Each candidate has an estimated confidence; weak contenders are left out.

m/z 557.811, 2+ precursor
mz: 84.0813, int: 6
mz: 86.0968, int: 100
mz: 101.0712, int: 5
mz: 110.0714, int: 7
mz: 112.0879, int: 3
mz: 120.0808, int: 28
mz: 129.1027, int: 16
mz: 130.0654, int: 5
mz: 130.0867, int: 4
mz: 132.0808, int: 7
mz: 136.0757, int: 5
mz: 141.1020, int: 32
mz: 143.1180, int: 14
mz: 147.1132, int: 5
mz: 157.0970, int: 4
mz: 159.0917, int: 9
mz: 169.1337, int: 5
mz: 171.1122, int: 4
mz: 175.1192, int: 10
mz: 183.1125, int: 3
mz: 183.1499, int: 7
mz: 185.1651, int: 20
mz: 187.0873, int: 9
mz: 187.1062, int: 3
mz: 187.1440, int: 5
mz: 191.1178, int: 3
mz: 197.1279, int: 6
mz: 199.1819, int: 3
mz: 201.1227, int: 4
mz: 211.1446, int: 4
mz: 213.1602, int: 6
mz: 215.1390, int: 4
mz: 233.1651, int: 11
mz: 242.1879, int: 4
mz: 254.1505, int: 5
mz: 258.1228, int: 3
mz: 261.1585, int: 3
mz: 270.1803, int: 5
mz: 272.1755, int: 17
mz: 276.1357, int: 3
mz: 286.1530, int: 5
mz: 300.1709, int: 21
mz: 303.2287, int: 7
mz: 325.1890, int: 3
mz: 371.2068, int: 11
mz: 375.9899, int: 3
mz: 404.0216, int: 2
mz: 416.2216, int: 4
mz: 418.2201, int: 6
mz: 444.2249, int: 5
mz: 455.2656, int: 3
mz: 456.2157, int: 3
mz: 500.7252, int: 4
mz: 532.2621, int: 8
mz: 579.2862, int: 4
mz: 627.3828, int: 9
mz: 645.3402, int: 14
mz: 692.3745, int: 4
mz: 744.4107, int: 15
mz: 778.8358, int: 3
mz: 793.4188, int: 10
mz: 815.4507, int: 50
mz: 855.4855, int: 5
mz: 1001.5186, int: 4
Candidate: LWAVLNGWR [0.99]
Theoretical neutral mass: 1113.6083 Da
Bonds covered: 7 of 8
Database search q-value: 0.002
Observed mass: 1113.607 Da
Peptide ends: one end was not made by the enzyme
Order not shown by the fragments: G7-W8
Peaks accounted for: 86.0968 L/I immonium; 112.0879 R-17 immonium; 143.1180 int(AV-28); 159.0917 W immonium; 171.1122 int(AV); 175.1192 y1; 185.1651 int(VL-28); 213.1602 int(VL); 258.1228 y4-17^2; 272.1755 a2; 300.1709 b2; 371.2068 b3; 418.2201 y3; 532.2621 y4; 645.3402 y5; 744.4107 y6; 815.4507 y7; 1001.5186 y8

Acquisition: Origin (species): Homo sapiens. Sample details: material: medulla oblongata; clinical group: normal. Digestion enzyme: trypsin. Data were collected with HCD fragmentation on Q Exactive HF.